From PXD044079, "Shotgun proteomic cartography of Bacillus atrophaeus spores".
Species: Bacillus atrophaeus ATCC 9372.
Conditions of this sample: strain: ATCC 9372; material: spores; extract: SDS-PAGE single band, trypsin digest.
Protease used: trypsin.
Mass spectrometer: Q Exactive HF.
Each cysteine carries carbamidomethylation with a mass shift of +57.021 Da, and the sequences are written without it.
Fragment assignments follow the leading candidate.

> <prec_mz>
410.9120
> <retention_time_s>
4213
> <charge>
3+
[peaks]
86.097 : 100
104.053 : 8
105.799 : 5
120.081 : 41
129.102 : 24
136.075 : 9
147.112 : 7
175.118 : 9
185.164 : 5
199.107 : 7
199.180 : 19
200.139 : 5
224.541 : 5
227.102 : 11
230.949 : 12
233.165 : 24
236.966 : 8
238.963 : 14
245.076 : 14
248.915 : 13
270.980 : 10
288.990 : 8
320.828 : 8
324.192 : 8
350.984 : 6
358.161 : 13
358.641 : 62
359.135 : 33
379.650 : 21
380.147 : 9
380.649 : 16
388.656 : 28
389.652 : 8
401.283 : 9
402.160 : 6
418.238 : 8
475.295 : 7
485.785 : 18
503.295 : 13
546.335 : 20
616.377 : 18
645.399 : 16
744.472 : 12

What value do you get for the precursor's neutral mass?
In daltons, 1229.714, from (m/z − 1.00728) × 3.

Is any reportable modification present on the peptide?
No.

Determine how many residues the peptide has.
10 residues long.

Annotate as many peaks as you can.
175.12	y1 +R
503.30	y4 +TLN
616.38	y5 +L
744.47	y6 +K
485.79	y8 2+ +PE
324.19	y8 3+
233.17	a2
86.10	imm. L/I
120.08	imm. F

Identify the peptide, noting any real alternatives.
LFPEKLTLNR
Confidence in the match: confident, 99%